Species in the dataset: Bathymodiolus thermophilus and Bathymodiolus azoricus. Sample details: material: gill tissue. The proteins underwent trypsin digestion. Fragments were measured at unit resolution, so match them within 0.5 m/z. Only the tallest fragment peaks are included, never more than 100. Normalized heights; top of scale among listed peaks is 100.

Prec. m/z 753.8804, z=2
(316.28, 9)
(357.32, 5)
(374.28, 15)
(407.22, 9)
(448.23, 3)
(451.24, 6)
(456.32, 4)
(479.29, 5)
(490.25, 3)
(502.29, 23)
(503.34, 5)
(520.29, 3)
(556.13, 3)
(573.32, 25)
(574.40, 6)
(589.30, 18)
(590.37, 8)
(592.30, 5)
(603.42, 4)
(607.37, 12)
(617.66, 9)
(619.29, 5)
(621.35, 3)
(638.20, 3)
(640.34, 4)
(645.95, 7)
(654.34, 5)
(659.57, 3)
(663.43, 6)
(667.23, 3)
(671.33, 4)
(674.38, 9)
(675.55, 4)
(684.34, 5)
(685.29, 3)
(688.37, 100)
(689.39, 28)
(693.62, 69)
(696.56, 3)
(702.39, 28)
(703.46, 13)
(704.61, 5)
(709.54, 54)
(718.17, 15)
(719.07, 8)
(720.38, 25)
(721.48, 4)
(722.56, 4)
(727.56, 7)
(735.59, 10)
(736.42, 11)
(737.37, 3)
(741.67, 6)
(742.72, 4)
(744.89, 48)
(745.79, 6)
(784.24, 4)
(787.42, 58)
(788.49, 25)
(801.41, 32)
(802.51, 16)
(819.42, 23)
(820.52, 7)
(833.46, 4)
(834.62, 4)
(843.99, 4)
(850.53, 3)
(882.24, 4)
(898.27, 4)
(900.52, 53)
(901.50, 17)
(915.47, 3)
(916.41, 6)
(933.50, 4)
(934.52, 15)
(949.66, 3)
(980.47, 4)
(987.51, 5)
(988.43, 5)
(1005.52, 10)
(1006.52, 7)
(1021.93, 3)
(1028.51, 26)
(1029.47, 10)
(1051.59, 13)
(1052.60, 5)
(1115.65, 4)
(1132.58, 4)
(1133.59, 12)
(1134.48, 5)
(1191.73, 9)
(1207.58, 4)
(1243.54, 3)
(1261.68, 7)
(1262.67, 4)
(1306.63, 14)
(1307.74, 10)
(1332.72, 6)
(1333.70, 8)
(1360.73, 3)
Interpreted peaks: {"y6": 688.37, "y7": 787.42, "y8": 900.52, "prec-H2O^2": 744.89, "b7-H2O": 801.41, "b6-H2O": 702.39, "y6 13C": 689.39, "y9": 1028.51, "y5": 573.32, "y7 13C": 788.49, "b6": 720.38, "y4": 502.29, "b7": 819.42, "b5-H2O": 589.30, "y8 13C": 901.50, "b7-H2O 13C": 802.51, "y3": 374.28, "b8": 934.52, "y11": 1306.63, "b6-H2O 13C": 703.46, "b10": 1133.59, "b5": 607.37, "b9": 1005.52, "y11 13C": 1307.74, "y9 13C": 1029.47, "y10": 1191.73, "b3": 316.28, "b9 13C": 1006.52, "b11": 1261.68, "b7 13C": 820.52, "a4": 451.24, "b8-H2O": 916.41, "b12": 1332.72, "y5 13C": 574.40, "y4 13C": 503.34, "b4": 479.29, "b9-H2O": 987.51, "b10 13C": 1134.48, "b10-H2O": 1115.65, "b11 13C": 1262.67, "y6-NH3": 671.33, "b6 13C": 721.48, "b11-H2O": 1243.54}
Sequence: TVDYQLVDAQQAR, confident, 99%
Calculated mass: 1505.7474 Da | Bonds covered: 11 of 12